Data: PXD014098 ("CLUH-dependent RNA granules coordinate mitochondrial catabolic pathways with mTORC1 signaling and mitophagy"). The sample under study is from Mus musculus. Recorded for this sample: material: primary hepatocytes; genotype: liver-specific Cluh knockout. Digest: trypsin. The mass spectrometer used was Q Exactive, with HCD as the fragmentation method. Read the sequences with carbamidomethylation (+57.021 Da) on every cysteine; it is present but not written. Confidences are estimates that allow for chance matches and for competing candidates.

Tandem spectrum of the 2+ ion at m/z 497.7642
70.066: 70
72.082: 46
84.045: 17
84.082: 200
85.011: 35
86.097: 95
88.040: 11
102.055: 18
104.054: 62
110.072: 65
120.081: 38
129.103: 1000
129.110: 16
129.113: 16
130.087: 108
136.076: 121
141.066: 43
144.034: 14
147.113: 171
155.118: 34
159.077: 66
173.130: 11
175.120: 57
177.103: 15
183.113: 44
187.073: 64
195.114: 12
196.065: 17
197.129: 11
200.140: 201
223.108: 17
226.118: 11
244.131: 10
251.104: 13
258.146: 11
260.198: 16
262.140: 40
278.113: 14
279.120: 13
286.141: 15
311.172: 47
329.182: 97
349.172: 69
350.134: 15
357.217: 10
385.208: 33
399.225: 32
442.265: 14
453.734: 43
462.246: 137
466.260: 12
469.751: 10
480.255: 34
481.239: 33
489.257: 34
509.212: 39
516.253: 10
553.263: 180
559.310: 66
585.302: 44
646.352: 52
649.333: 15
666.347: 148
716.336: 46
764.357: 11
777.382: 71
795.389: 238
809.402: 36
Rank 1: AKEIGFSDK, 0.99
Calculated monoisotopic mass: 993.5131 Da
Precursor mass error: +0.7 ppm
Intensity explained: 70%
Cleavages seen: 7 of 8
Order not shown by the fragments: G5-F6
Ions assigned:
147.113	y1+ +K
262.140	y2+ +D
349.172	y3+ +S
553.263	y5+ +GF
666.347	y6+ +I
795.389	y7+ +E
462.246	y8++ +K
200.140	b2+ +AK
329.182	b3+ +E
442.265	b4+ +I
646.352	b6+ +GF
129.103	y1-H2O+
130.087	y1-NH3+
244.131	y2-H2O+
777.382	y7-H2O+
453.734	y8-NH3++
183.113	b2-NH3+
311.172	b3-H2O+
258.146	int(KE)
350.134	int(FSD)
84.045	imm. E-H2O
84.082	imm. K-NH3
86.097	imm. L/I
88.040	imm. D
102.055	imm. E
120.081	imm. F